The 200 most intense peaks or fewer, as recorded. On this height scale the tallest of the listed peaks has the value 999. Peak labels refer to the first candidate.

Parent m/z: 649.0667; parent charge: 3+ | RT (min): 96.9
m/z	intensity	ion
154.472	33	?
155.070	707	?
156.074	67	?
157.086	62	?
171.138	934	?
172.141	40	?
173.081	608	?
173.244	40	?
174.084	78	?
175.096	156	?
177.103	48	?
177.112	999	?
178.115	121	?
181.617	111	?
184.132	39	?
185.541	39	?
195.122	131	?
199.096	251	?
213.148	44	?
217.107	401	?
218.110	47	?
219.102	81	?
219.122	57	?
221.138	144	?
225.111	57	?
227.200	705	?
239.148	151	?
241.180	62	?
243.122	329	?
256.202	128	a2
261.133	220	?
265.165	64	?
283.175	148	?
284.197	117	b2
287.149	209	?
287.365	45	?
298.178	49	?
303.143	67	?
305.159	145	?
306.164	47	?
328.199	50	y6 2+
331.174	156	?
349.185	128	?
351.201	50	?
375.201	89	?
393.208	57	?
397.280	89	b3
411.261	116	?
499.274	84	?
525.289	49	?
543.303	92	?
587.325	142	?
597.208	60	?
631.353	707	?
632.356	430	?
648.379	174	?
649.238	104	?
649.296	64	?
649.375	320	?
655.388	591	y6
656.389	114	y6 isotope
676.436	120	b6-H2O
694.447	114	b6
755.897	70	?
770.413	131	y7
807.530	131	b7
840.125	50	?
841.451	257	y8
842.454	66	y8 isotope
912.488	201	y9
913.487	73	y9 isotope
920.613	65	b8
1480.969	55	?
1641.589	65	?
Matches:
1. (+57.02)-LLLPTVLLLAADPVANVR: likely
Precursor neutral mass: 1944.178 Da

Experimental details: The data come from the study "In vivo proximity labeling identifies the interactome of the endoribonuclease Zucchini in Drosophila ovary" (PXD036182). The sample was taken from Drosophila melanogaster. Sample conditions: material: ovary; extract: streptavidin-enriched biotinylated peptides. Digest: trypsin. Instrument: Orbitrap Eclipse; fragmentation: HCD.